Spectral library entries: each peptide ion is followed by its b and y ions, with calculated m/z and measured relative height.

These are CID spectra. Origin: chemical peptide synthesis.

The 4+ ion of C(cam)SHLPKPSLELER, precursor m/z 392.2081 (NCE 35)
152.5844 / 1 = y2++ | 175.1190 / 9 = y1+ | 193.0681 / 1 = b3++ | 209.1264 / 11 = y3++ | 241.7917 / 1 = b6+++ | 248.0699 / 1 = b2+ | 249.6101 / 8 = b4++ | 273.6477 / 1 = y4++
274.1427 / 1 = b7+++ | 303.1533 / 2 = b8+++ | 304.1616 / 20 = y2+ | 324.5222 / 1 = y8+++ | 340.8480 / 12 = b9+++ | 356.8731 / 8 = y9+++ | 362.1840 / 2 = b6++ | 383.8622 / 100 = b10+++
385.1289 / 17 = b3+ | 417.2456 / 52 = y3+ | 421.5569 / 4 = b11+++ | 440.2541 / 1 = y11+++ | 454.2263 / 5 = b8++ | 464.5711 / 3 = b12+++ | 469.2648 / 1 = y12+++ | 486.2797 / 5 = y8++
498.2129 / 5 = b4+ | 510.7684 / 37 = b9++ | 534.8060 / 25 = y9++ | 546.2882 / 11 = y4+ | 575.2897 / 22 = b10++ | 591.3481 / 1 = y10++ | 595.2657 / 1 = b5+ | 631.8317 / 1 = b11++
659.3723 / 1 = y5+ | 696.3530 / 1 = b12++ | 703.3936 / 1 = y12++ | 723.3607 / 1 = b6+ | 820.4134 / 1 = b7+ | 843.4570 / 1 = y7+

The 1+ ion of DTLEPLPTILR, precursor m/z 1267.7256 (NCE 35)
401.2871 / 1 = y3+ | 459.2086 / 1 = b4+ | 502.3347 / 1 = y4+ | 556.2613 / 1 = b5+ | 599.3875 / 3 = y5+ | 669.3454 / 1 = b6+ | 712.4716 / 1 = y6+ | 766.3981 / 1 = b7+
809.5244 / 68 = y7+ | 867.4458 / 1 = b8+ | 938.5670 / 2 = y8+ | 980.5299 / 1 = b9+ | 1051.6510 / 3 = y9+ | 1093.6140 / 1 = b10+ | 1152.6987 / 100 = y10+

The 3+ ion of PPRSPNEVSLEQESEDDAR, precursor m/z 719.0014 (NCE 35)
246.1561 / 26 = y2+ | 268.1530 / 1 = b5++ | 303.1299 / 1 = y5++ | 325.1745 / 2 = b6++ | 346.6459 / 1 = y6++ | 351.2139 / 6 = b3+ | 361.1830 / 6 = y3+ | 389.6957 / 16 = b7++
411.1672 / 1 = y7++ | 438.2459 / 1 = b4+ | 439.2299 / 11 = b8++ | 475.1965 / 4 = y8++ | 476.2100 / 11 = y4+ | 482.7460 / 14 = b9++ | 535.2987 / 1 = b5+ | 539.2880 / 10 = b10++
539.7178 / 10 = y9++ | 596.2598 / 4 = y10++ | 603.8093 / 41 = b11++ | 605.2526 / 17 = y5+ | 649.3416 / 3 = b6+ | 667.8386 / 31 = b12++ | 689.3101 / 3 = y12++ | 692.2845 / 43 = y6+
732.3599 / 20 = b13++ | 775.8759 / 7 = b14++ | 778.3842 / 12 = b7+ | 821.3271 / 29 = y7+ | 859.3792 / 1 = y15++ | 877.4526 / 13 = b8+ | 897.9106 / 6 = b16++ | 949.3857 / 28 = y8+
955.4241 / 100 = b17++ | 964.4847 / 8 = b9+ | 980.9458 / 1 = y17++ | 990.9427 / 1 = b18++ | 1029.4722 / 4 = y18++ | 1077.5687 / 8 = b10+ | 1078.4283 / 28 = y9+ | 1191.5125 / 6 = y10+
1206.6113 / 6 = b11+ | 1278.5444 / 11 = y11+ | 1334.6699 / 1 = b12+ | 1377.6128 / 1 = y12+ | 1463.7125 / 1 = b13+

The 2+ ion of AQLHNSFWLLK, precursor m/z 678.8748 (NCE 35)
200.1030 / 5 = b2+ | 260.1969 / 12 = y2+ | 313.1870 / 7 = b3+ | 326.1641 / 1 = b6++ | 373.2809 / 12 = y3+ | 397.2340 / 1 = y6++ | 399.6983 / 1 = b7++ | 450.2459 / 16 = b4+
454.2554 / 1 = y7++ | 492.7379 / 5 = b8++ | 522.7849 / 59 = y8++ | 549.2800 / 14 = b9++ | 559.3602 / 16 = y4+ | 564.2889 / 14 = b5+ | 579.3269 / 100 = y9++ | 605.8220 / 6 = b10++
643.3562 / 8 = y10++ | 651.3209 / 6 = b6+ | 706.4286 / 8 = y5+ | 793.4607 / 26 = y6+ | 798.3893 / 12 = b7+ | 907.5036 / 82 = y7+ | 984.4686 / 24 = b8+ | 1044.5625 / 71 = y8+
1097.5527 / 38 = b9+ | 1157.6466 / 37 = y9+ | 1210.6367 / 34 = b10+ | 1285.7052 / 1 = y10+

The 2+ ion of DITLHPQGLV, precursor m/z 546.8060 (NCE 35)
229.1183 / 7 = b2+ | 231.1703 / 1 = y2+ | 288.1918 / 2 = y3+ | 330.1660 / 3 = b3+ | 339.1845 / 1 = b6++ | 382.2267 / 1 = y7++ | 403.2138 / 1 = b7++ | 416.2504 / 1 = y4+
431.7245 / 3 = b8++ | 432.7505 / 5 = y8++ | 443.2500 / 2 = b4+ | 488.2665 / 100 = b9++ | 513.3031 / 10 = y5+ | 580.3090 / 9 = b5+ | 650.3621 / 10 = y6+ | 677.3617 / 1 = b6+
763.4461 / 8 = y7+ | 805.4203 / 9 = b7+ | 862.4418 / 6 = b8+ | 864.4938 / 40 = y8+ | 975.5258 / 32 = b9+ | 977.5778 / 1 = y9+